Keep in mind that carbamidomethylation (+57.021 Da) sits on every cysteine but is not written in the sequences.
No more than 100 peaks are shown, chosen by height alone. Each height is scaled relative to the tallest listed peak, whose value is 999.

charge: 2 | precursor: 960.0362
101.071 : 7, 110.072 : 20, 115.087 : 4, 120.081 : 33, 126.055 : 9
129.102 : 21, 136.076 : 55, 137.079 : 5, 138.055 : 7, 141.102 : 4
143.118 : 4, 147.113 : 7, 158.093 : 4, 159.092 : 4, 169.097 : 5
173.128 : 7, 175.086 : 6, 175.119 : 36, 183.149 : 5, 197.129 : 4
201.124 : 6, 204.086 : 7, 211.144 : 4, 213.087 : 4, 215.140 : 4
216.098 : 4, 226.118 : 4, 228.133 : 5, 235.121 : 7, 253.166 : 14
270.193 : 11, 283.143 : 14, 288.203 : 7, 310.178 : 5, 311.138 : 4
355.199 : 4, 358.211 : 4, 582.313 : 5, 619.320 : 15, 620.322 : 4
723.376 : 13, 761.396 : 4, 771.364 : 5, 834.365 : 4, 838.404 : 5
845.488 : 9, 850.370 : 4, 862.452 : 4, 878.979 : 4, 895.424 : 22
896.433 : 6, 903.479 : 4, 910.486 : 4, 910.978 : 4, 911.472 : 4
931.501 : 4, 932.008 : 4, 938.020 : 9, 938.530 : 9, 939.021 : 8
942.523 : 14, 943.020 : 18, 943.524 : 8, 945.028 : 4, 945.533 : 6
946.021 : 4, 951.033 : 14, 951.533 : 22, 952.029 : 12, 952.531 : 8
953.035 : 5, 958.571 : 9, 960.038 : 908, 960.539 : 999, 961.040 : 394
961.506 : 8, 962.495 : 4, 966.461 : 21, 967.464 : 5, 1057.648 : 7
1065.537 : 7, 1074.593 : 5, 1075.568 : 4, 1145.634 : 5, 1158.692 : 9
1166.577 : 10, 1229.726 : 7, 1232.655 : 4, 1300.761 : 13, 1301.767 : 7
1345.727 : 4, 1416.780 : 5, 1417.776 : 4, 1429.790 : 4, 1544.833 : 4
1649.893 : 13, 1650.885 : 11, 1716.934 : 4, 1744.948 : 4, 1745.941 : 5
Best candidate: LRGYEAATVIASLAQSIR (prob. 99%)
Chemical formula: C84H143N25O26; Error: -3.0 ppm; Intensity explained: 86%; Order not fixed by the main ion series: L1-R2, G3-Y4, V9-I10
Annotated peaks: 175.119 y1; 288.203 y2; 845.488 y8; 1057.648 y10; 1158.692 y11; 1229.726 y12; 1300.761 y13; 1429.790 y14; 1649.893 y16; 270.193 b2; 619.320 b5; 761.396 b7; 862.452 b8; 1074.593 b10; 1145.634 b11; 1232.655 b12; 1345.727 b13; 1416.780 b14; 1544.833 b15; 1744.948 b17; 158.093 y1-NH3; 358.211 y3-NH3; 253.166 b2-NH3; 951.033 precursor-H2O++; 951.533 precursor-NH3++; 960.038 precursor++; 173.128 int(TV-CO); 201.124 int(TV); 216.098 int(QS); 101.071 immonium Q; 136.076 immonium Y; 137.079 immonium Y M+1; 620.322 b5 M+1; 952.029 precursor-NH3++ M+1; 952.531 precursor-NH3++ M+2; 953.035 precursor-NH3++ M+3; 960.539 precursor++ M+1; 961.040 precursor++ M+2; 1301.767 y13 M+1; 1417.776 b14 M+1; 1650.885 y16 M+1; 1745.941 b17 M+1

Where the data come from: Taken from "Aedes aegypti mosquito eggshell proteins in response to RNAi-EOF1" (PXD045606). The sample was obtained from Aedes aegypti aegypti. Conditions of this sample: material: eggshell from mature ovarian follicles; extract: 6 M guanidine hydrochloride extraction, gel band; time: 4 days after blood meal. Digestion enzyme: trypsin. Measurements were performed with Q Exactive Plus as the instrument.